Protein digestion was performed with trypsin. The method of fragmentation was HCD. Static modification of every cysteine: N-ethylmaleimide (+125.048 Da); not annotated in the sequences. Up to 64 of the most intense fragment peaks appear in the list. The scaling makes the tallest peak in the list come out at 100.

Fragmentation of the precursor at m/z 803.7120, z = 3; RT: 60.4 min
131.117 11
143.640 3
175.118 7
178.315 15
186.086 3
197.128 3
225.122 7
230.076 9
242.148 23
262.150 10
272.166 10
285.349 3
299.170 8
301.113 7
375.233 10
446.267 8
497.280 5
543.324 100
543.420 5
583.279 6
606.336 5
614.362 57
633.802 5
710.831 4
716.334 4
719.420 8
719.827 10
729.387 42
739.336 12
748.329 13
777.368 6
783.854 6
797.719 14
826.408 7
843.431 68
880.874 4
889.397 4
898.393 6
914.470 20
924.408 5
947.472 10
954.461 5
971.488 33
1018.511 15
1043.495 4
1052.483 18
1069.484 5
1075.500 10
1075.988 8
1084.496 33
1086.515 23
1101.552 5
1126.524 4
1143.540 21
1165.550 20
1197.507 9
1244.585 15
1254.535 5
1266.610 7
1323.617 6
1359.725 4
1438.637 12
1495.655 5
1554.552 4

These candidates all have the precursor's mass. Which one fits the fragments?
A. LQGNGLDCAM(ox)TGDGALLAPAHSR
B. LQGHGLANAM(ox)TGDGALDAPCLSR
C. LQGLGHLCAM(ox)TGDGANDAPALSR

C = LQGLGHLCAM(ox)TGDGANDAPALSR.

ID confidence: firm, 99%
Fragment assignments:
ion	m/z
y(1)	175.118
int(QG)	186.086
b(2)-NH3	225.122
int(ND)	230.076
b(2)	242.148
y(2)	262.150
y(5)++	272.166
b(3)	299.170
int(AND)	301.113
y(3)	375.233
y(4)	446.267
y(5)	543.324
b(10)++	583.279
b(6)	606.336
y(6)	614.362
b(11)++	633.802
b(7)	719.420
b(13)++	719.827
y(7)	729.387
b(14)-H2O++	739.336
b(14)++	748.329
b(15)++	783.854
precursor-H2O+++	797.719
y(8)-NH3	826.408
y(8)	843.431
b(17)-H2O++	889.397
b(17)++	898.393
y(9)	914.470
b(8)	947.472
y(10)-NH3	954.461
y(10)	971.488
b(9)	1018.511
y(11)-NH3	1069.484
y(21)-H2O++	1075.500
y(21)-NH3++	1075.988
y(21)++	1084.496
y(11)	1086.515
b(10)-CH4SO	1101.552
y(12)-NH3	1126.524
y(12)	1143.540
b(10)	1165.550
y(13)	1244.585
b(11)	1266.610
b(12)	1323.617
b(13)	1438.637
b(14)	1495.655